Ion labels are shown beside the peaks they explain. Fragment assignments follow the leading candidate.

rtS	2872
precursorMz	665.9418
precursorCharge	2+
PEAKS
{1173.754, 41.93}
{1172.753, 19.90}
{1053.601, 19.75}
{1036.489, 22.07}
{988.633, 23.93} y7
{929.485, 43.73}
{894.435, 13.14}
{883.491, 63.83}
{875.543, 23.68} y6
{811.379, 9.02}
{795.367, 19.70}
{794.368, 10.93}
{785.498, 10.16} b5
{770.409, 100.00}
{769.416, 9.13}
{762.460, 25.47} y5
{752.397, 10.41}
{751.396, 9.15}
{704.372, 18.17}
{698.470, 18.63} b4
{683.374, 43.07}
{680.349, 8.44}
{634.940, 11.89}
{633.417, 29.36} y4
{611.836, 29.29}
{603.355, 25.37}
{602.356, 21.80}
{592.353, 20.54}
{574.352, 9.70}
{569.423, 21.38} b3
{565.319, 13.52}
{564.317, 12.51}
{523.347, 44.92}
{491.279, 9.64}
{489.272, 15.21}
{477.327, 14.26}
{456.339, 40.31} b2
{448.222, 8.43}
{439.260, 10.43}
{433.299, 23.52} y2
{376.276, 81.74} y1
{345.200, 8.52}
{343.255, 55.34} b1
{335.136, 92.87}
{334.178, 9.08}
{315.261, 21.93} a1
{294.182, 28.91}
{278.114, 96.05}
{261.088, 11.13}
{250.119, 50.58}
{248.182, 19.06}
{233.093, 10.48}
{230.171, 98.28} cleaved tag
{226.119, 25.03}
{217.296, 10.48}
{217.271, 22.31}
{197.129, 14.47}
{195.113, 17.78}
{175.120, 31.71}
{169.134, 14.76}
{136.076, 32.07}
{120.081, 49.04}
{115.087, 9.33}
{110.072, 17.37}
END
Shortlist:
1. (+229.16)-LLIESLGK(+229.16) | 0.99
PTMs: a TMT 6/10/11-plex tag on the N-terminus and a TMT 6/10/11-plex tag on K8 | Chemical formula: C56[13C]8H113N11[15N]2O16 | Theoretical neutral mass: 1329.8637 Da | Error: +4.0 ppm | Share of listed intensity explained: 27% | Backbone bonds with an ion: 7 of 7 | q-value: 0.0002 | Protein: TBC1 domain family, member 15 (Tbc1d15, F7EZ89) | Location: 172-179 | Organism: Rattus norvegicus | Precursor neutral mass: 1329.869 Da | Order taken from the database: none

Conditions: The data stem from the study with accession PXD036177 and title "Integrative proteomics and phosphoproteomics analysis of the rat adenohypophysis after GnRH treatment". The biological source of the sample is Rattus norvegicus. The peptides result from digestion with trypsin. MS instrument: Q Exactive HF | fragmentation: HCD.